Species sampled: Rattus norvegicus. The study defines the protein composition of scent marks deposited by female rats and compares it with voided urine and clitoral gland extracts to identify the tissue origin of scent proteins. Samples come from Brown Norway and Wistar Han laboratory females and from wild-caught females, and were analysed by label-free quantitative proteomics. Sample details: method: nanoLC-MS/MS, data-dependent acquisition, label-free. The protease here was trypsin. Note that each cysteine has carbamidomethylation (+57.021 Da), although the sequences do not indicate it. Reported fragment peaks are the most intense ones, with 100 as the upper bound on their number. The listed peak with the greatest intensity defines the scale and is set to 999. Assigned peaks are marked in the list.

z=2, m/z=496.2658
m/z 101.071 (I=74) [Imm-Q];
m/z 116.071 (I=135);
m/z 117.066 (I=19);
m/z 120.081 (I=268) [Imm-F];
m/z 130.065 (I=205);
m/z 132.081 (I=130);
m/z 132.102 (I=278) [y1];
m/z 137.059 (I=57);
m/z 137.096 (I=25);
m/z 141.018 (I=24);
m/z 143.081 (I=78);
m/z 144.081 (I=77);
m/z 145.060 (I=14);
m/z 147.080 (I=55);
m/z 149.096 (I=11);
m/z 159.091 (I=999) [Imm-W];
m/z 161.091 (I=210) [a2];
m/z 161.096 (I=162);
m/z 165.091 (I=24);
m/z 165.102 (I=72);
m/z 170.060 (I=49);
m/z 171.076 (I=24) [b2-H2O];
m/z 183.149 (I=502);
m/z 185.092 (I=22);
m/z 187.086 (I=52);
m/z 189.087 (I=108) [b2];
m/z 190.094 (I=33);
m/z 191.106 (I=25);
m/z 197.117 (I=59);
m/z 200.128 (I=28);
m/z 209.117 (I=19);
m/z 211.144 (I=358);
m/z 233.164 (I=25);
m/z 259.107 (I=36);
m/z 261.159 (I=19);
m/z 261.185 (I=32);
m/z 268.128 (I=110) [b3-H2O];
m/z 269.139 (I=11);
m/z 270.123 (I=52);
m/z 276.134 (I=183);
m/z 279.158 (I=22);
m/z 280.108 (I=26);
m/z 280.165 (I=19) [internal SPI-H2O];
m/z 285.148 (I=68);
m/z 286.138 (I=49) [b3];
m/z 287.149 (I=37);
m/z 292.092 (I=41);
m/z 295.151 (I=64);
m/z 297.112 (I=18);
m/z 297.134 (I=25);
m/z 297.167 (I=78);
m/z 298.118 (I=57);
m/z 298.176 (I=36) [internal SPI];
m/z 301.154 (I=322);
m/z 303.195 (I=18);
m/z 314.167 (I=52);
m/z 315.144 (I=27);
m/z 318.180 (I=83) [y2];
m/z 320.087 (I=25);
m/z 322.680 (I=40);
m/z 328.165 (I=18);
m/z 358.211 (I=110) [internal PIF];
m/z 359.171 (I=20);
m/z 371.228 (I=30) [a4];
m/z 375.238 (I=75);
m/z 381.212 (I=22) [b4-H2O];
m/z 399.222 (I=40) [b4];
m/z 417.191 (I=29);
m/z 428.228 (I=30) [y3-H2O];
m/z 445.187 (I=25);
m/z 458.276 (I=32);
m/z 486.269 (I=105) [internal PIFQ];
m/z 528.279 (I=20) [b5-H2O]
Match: TSPIFQWL
Match confidence: 60%
Precursor neutral mass: 990.517 Da